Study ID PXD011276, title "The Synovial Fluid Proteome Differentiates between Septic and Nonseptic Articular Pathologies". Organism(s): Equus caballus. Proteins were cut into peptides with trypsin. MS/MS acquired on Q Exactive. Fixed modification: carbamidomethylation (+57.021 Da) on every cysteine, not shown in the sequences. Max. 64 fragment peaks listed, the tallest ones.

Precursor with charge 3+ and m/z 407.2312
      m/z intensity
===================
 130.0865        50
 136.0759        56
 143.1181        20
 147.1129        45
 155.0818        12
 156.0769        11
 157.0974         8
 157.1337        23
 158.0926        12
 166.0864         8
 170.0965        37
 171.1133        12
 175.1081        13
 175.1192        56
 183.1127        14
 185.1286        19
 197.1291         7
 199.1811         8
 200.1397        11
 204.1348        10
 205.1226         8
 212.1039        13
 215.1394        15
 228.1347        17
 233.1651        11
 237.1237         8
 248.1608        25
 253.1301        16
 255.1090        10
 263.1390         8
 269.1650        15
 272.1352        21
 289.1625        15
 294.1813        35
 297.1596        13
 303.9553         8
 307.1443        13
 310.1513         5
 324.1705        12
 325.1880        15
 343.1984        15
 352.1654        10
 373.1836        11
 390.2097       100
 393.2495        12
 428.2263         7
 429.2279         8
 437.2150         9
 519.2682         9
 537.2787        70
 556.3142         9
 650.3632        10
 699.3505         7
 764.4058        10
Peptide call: LATGINLFTNR
Match probability: 0.99
Modified residues: none; Share of listed intensity explained: 39%; Bonds covered: 8 of 10; Protein: Complement component C8 beta chain (C8B, A0A3Q2LBD1); Protein's organism: Equus caballus; Order not fixed by the main ion series: L1-A2, T3-G4
Fragment assignments:
175.12: y1+
289.16: y2+
390.21: y3+
537.28: y4+
650.36: y5+
764.41: y6+
185.13: b2+
343.20: b4+
158.09: y1-NH3+
272.14: y2-NH3+
373.18: y3-NH3+
519.27: y4-H2O+
325.19: b4-H2O+
157.13: a2+